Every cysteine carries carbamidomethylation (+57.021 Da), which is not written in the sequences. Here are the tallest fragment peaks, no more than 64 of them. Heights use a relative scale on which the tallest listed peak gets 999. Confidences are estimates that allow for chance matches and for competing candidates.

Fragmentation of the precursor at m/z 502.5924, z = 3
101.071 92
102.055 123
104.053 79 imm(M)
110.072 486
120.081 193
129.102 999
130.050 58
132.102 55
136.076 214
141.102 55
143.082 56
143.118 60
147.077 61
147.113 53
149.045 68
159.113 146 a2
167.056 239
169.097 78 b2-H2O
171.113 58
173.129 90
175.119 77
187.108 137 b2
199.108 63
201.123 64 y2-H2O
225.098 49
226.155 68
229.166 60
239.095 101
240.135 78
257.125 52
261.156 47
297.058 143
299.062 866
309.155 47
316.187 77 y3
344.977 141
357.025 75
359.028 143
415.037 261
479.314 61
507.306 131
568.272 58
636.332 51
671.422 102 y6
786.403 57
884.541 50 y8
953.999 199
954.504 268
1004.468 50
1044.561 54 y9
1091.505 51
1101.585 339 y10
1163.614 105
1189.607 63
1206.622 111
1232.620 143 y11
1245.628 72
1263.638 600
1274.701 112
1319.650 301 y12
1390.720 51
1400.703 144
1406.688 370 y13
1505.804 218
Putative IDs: {"VSSMGCNVARKPTV": "99%"}
Molecular formula: C61H108N20O20S2
Mass error: +4.2 ppm
Cleavages seen: 8 of 13
From protein: Chymotrypsin-like elastase family member 1 (Cela1, Q91X79)
Order not fixed by the main ion series: N7-V8, A9-K11, P12-V14

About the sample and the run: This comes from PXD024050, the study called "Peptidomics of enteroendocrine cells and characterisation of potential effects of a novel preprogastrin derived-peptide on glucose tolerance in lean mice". The sample was sourced from Mus musculus. Measurement was carried out with no protease digestion. Acquired on Q Exactive.